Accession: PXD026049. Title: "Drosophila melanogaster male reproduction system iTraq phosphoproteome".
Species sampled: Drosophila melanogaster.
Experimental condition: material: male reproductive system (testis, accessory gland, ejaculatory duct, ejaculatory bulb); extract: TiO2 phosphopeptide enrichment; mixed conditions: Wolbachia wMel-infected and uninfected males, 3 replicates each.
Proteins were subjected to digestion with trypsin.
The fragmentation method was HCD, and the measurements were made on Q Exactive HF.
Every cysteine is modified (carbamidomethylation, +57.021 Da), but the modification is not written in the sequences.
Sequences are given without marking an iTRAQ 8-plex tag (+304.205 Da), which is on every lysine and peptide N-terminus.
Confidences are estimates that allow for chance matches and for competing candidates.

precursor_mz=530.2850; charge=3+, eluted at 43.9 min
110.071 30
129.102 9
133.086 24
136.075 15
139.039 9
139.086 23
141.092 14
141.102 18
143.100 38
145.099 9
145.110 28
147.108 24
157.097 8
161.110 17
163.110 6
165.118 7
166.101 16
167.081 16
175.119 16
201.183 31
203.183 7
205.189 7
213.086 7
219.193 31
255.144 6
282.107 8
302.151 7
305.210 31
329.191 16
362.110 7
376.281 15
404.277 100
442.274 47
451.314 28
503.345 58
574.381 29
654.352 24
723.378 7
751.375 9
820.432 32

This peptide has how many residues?
It has 12 residues.

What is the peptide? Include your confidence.
VVAPPS[Phospho]PDLGPR (confident, 99%)

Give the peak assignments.
175.12: y1 | 329.19: y3 | 442.27: y4 | 654.35: y6 | 404.28: b1 | 503.35: b2 | 574.38: b3 | 255.14: y2-NH3 | 723.38: y7-H3PO4 | 820.43: y8-H3PO4 | 376.28: a1 | 213.09: int PD | 362.11: int PPS[Phospho] | 305.21: whole tag

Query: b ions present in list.
b1, b2 and b3.

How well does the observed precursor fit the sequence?
Taking 530.2849 as the calculated m/z, the error equals +0.2 ppm.